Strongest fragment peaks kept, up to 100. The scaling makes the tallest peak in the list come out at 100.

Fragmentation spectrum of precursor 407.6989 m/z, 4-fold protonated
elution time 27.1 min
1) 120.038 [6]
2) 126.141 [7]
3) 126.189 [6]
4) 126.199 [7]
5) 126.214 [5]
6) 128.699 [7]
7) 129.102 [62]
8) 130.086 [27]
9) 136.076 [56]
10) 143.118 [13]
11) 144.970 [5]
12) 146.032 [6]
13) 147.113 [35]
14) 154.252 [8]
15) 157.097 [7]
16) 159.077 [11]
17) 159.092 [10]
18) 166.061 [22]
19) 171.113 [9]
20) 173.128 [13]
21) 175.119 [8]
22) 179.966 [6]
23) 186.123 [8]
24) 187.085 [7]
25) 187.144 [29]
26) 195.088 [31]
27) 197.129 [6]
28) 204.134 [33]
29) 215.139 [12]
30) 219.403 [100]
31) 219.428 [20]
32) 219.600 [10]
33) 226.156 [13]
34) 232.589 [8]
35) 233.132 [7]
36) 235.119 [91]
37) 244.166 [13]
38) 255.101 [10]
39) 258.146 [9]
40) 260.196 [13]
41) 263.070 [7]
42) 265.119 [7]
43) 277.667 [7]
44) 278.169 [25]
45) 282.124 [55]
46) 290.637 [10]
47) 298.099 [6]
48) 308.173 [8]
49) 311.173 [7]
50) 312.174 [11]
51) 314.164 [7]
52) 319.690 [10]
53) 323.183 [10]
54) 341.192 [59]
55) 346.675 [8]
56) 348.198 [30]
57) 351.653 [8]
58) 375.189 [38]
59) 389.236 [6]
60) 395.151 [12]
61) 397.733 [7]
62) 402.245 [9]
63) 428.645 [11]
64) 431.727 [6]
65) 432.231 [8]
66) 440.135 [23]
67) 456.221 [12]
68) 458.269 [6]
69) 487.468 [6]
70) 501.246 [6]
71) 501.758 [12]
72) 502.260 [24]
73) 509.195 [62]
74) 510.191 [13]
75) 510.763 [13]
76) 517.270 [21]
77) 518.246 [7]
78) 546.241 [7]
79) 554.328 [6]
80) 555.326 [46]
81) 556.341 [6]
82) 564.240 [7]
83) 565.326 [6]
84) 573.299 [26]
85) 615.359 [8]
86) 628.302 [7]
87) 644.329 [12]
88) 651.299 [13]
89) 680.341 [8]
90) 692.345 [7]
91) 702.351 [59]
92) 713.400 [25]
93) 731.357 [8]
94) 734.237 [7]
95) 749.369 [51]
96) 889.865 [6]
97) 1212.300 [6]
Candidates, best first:
1. PHC(cam)NVGTIGHVDHGK (99%)
PTMs: carbamidomethylation on C3 | Formula: C68H106N24O21S | Calculated monoisotopic mass: 1626.7685 Da | Precursor mass error: -1.2 ppm | Matched intensity: 37% | Bond coverage: 11 of 14 | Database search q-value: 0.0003 | Order not shown by the fragments: P1-H2, G6-T7, H10-V11
Peak assignments:
129.102: y1-H2O
130.086: y1-NH3
147.113: y1
186.123: y2-H2O
204.134: y2
235.119: b2
255.101: b4 2+
258.146: internal VGT
308.173: internal IGH
323.183: y3-H2O
341.192: y3
346.675: y6 2+
375.189: y7 2+
395.151: b3
431.727: y8 2+
456.221: y4
501.758: y10-H2O 2+
502.260: y10-NH3 2+
509.195: b4
510.763: y10 2+
692.345: y6
731.357: y7-H2O
749.369: y7

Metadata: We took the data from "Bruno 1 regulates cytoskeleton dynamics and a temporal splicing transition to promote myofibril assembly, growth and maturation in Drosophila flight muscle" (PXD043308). Sample organism: Drosophila melanogaster. Sample conditions: material: flight muscle. Cleaved with trypsin. Setup: Q Exactive HF, HCD.